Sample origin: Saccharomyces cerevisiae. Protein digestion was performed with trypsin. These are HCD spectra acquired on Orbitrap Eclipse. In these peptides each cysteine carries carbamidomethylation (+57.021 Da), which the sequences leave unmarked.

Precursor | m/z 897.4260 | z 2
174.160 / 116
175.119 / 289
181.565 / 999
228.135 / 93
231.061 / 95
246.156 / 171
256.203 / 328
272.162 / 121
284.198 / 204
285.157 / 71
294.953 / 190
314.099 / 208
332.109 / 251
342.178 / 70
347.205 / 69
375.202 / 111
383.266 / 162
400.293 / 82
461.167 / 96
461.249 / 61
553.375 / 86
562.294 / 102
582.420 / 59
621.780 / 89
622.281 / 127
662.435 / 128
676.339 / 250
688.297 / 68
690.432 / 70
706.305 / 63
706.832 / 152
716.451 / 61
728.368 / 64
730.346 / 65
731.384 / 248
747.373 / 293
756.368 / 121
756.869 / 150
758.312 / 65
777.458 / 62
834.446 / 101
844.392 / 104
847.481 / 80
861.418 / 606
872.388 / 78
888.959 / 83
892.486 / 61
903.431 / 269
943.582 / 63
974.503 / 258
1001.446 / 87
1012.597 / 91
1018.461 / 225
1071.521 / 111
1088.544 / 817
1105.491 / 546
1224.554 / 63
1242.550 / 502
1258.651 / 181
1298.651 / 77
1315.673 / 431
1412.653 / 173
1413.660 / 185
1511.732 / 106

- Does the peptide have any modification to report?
  Yes, modified as follows: acetylation on K6.

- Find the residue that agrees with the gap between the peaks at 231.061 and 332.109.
  The spacing comes out at 101.048. That corresponds to threonine (T), residue mass 101.048.

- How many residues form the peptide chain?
  16 residues.

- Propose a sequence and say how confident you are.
  DDTFGK[+42.0106]NLNANTNTAR
Match confidence: confident

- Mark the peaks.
  y1 (175.119) | internal-GK[+42.0106] (228.135) | b2 (231.061) | y2 (246.156) | internal-K[+42.0106]N (285.157) | b3-H2O (314.099) | b3 (332.109) | internal-GK[+42.0106]N (342.178) | y3 (347.205) | internal-FGK[+42.0106] (375.202) | b4-H2O (461.167) | y4 (461.249) | y5 (562.294) | y6 (676.339) | b6-H2O (688.297) | b6 (706.305) | y7-NH3 (730.346) | y7 (747.373) | y8-NH3 (844.392) | y8 (861.418) | y9 (974.503) | y10-NH3 (1071.521) | y10 (1088.544) | y11 (1258.651) | y12-NH3 (1298.651) | y12 (1315.673)

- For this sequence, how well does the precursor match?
  The calculated m/z equals 897.4243; accordingly, the error equals +1.9 ppm.

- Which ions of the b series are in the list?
  b2, b3 and b6.